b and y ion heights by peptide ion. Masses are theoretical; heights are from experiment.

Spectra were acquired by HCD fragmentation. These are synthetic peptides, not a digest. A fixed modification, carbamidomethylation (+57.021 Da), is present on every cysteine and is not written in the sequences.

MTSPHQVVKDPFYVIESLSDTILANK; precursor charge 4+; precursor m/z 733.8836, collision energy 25
147.113	7	y1
233.095	8	b2
261.156	24	y2
332.193	30	y3
431.237	4	y8 2+
445.277	34	y4
487.779	4	y9 2+
510.919	8	b13 3+
531.295	4	y10 2+
543.941	22	b14 3+
558.361	15	y5
562.282	2	b10 2+
581.636	18	b15 3+
595.817	3	y11 2+
624.650	18	b16 3+
652.359	6	y12 2+
653.661	13	b17 3+
659.409	21	y6
684.342	7	b12 2+
691.356	2	b18 3+
720.366	12	b19 3+
758.709	3	b20 3+
765.874	29	b13 2+
774.436	39	y7
781.366	6	b7
792.391	11	b21 3+
815.408	96	b14 2+
861.468	100	y8
871.950	32	b15 2+
880.435	12	b8
891.460	2	b24 3+
905.485	2	y16 2+
934.495	3	y25 3+
936.472	17	b16 2+
962.999	2	y17 2+
974.552	17	y9
979.988	24	b17 2+
1036.530	4	b18 2+
1061.584	26	y10
1137.559	3	b20 2+
1188.083	4	b21 2+
1190.626	14	y11
1303.710	2	y12

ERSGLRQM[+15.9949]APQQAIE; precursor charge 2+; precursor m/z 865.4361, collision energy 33
148.060	15	y1
261.145	30	y2
286.151	32	b2
332.182	4	y3
373.183	9	b3
430.204	4	b4
460.240	12	y4
487.745	4	b8 2+
523.264	3	b9 2+
543.289	10	b5
571.790	3	b10 2+
588.299	3	y5
635.820	19	b11 2+
685.352	44	y6
699.390	17	b6
699.849	20	b12 2+
735.368	40	b13 2+
756.389	15	y7
791.910	56	b14 2+
800.915	100	y14 2+
827.448	9	b7
974.484	4	b8
1444.721	7	y13

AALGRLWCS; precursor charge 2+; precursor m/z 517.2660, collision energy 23
106.050	5	y1
143.081	44	b2
256.166	12	b3
266.081	73	y2
384.729	6	b7 2+
446.229	60	y7 2+
452.160	9	y3
464.745	29	b8 2+
469.288	11	b5
481.747	7	y8 2+
582.372	24	b6
721.345	3	y5
768.452	77	b7
778.366	100	y6
891.451	91	y7
928.482	7	b8
962.488	7	y8

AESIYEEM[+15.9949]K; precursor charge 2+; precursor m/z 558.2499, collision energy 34
147.113	7	y1
201.087	100	b2
288.119	37	b3
294.148	40	y2
358.152	6	y5 2+
401.203	1	b4
414.694	1	y6 2+
423.191	20	y3
458.210	1	y7 2+
552.233	27	y4
564.266	1	b5
715.297	91	y5
828.381	14	y6
915.413	44	y7
1044.455	1	y8

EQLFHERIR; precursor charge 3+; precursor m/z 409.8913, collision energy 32
175.119	23	y1
222.656	5	y3 2+
258.108	4	b2
287.177	16	y4 2+
288.203	5	y2
355.706	83	y5 2+
429.241	100	y6 2+
444.304	6	y3
485.783	82	y7 2+
549.812	7	y8 2+
573.347	5	y4
710.406	2	y5

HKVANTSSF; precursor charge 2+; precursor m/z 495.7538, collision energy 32
166.086	100	y1
253.118	97	y2
266.161	25	b2
326.182	5	b6 2+
340.150	5	y3
365.230	16	b3
369.698	12	b7 2+
413.214	5	b8 2+
436.267	10	b4
550.310	20	b5
651.357	22	b6
738.389	25	b7
825.421	14	b8
853.441	6	y8

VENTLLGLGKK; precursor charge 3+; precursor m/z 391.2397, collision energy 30
147.113	12	y1
223.160	3	y4 2+
229.118	22	b2
251.671	6	y5 2+
275.208	8	y2
308.213	4	y6 2+
332.229	31	y3
343.161	8	b3
364.755	3	y7 2+
415.279	3	y8 2+
444.209	23	b4
445.313	13	y4
472.300	6	y9 2+
502.335	100	y5
536.822	5	y10 2+
557.293	5	b5
615.419	72	y6
728.503	24	y7
829.551	12	y8
943.594	1	y9

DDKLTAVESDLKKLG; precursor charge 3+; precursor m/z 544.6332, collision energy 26
189.123	23	y2
231.061	9	b2
279.702	36	y5 2+
317.218	15	y3
337.216	5	y6 2+
359.156	10	b3
372.200	6	b7 2+
380.732	65	y7 2+
436.722	10	b8 2+
445.253	34	y8 2+
445.313	16	y4
472.240	26	b4
494.787	20	y9 2+
530.306	30	y10 2+
558.397	18	y5
573.288	12	b5
580.830	96	y11 2+
637.372	100	y12 2+
644.325	56	b6
673.424	17	y6
701.419	25	y13 2+
722.388	20	b13 2+
743.393	36	b7
758.933	4	y14 2+
760.456	40	y7
778.930	3	b14 2+
872.436	13	b8
889.499	25	y8
1074.495	8	b10

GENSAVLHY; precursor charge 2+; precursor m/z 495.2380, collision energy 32
182.081	6	y1
187.071	45	b2
266.150	1	y4 2+
319.140	100	y2
345.184	1	y6 2+
388.146	3	b4
402.206	1	y7 2+
404.701	1	b8 2+
432.224	43	y3
459.183	1	b5
531.293	30	y4
558.252	1	b6
602.330	24	y5
689.362	20	y6
803.405	21	y7
808.395	1	b8